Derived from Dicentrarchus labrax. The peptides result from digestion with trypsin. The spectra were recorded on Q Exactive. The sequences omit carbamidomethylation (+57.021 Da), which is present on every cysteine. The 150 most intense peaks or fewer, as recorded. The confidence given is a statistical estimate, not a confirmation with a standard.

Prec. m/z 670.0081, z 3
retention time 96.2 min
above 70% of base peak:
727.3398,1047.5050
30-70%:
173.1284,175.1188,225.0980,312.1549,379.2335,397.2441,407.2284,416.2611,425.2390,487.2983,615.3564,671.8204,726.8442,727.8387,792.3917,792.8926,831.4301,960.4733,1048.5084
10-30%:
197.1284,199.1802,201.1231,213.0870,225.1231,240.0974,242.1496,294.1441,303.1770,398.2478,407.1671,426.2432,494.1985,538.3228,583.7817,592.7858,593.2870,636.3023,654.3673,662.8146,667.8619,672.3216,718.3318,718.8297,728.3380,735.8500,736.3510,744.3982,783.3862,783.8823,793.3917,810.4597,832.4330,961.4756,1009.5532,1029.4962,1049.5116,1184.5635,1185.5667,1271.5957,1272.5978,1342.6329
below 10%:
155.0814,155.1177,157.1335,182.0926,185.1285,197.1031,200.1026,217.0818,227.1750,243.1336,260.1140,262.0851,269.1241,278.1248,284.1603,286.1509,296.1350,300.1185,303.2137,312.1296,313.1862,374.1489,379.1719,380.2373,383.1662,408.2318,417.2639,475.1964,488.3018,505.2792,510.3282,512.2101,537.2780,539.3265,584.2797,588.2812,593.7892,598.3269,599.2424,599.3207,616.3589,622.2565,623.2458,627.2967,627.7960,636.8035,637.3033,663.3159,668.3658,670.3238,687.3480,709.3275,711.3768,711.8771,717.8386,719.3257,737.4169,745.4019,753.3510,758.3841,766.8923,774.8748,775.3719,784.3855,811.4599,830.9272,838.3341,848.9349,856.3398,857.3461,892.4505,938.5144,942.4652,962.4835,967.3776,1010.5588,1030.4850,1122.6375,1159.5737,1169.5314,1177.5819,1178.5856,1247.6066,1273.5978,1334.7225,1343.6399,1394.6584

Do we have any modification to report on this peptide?
Yes, list cyclisation to pyroglutamate on the N-terminus.

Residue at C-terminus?
Arginine, i.e. R.

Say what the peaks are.
175.1188: y1; 303.1770: y2; 416.2611: y3; 487.2983: y4; 615.3564: y5; 744.3982: y6; 831.4301: y7; 960.4733: y8; 1047.5050: y9; 1184.5635: y10; 592.7858: y10++; 1271.5957: y11; 636.3023: y11++; 1342.6329: y12; 671.8204: y12++; 735.8500: y13++; 792.3917: y14++; 848.9349: y15++; 892.4505: y16++; 225.1231: b2; 312.1549: b3; 425.2390: b4; 538.3228: b5; 737.4169: b7; 1177.5819: b11; 286.1509: y2-NH3; 398.2478: y3-H2O; 598.3269: y5-NH3; 942.4652: y8-H2O; 1029.4962: y9-H2O; 1030.4850: y9-NH3; 583.7817: y10-H2O++; 627.2967: y11-H2O++; 662.8146: y12-H2O++; 726.8442: y13-H2O++; 727.3398: y13-NH3++; 783.3862: y14-H2O++; 783.8823: y14-NH3++; 294.1441: b3-H2O; 407.2284: b4-H2O; 1159.5737: b11-H2O; 197.1284: a2; 284.1603: a3; 397.2441: a4; 510.3282: a5; 157.1335: int AL-CO; 173.1284: int LS-CO; 185.1285: int AL; 197.1031: int SH-CO; 199.1802: int LL-CO; 200.1026: int QA; 201.1231: int LS; 217.0818: int SE; 225.0980: int SH; 227.1750: int LL; 242.1496: int LQ; 278.1248: int ASH-H2O; 296.1350: int ASH; 312.1296: int SHS; 313.1862: int LQA; 383.1662: int ASHS; 408.2318: b4-H2O isotope; 417.2639: y3 isotope; 426.2432: b4 isotope; 488.3018: y4 isotope; 539.3265: b5 isotope; 584.2797: y10-H2O++ isotope; 593.2870: y10++ isotope; 593.7892: y10++ 2nd isotope; 616.3589: y5 isotope; 627.7960: y11-H2O++ isotope; 636.8035: y11++ isotope; 637.3033: y11++ 2nd isotope; 663.3159: y12-H2O++ isotope; 672.3216: y12++ isotope; 727.8387: y13-NH3++ isotope; 728.3380: y13-NH3++ 2nd isotope; 736.3510: y13++ isotope; 745.4019: y6 isotope; 784.3855: y14-NH3++ isotope; 792.8926: y14++ isotope; 793.3917: y14++ 2nd isotope; 832.4330: y7 isotope; 961.4756: y8 isotope; 962.4835: y8 2nd isotope; 1048.5084: y9 isotope; 1049.5116: y9 2nd isotope; 1178.5856: b11 isotope; 1185.5667: y10 isotope; 1272.5978: y11 isotope; 1273.5978: y11 2nd isotope; 1343.6399: y12 isotope

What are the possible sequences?
[-17.0265]-QLSLLQASHSESEQALQR (confidence 0.99)
Further peaks fit a co-eluting peptide: TCNVLVALEQQSPDIAQGVHVDRK [z=4] - 262.0851: b2; 303.2137: y2; 475.1964: b4; 588.2812: b5; 654.3673: y5; 687.3480: b6; 758.3841: b7; 810.4597: y7; 938.5144: y8; 1009.5532: y9; 1122.6375: y10; 1334.7225: y12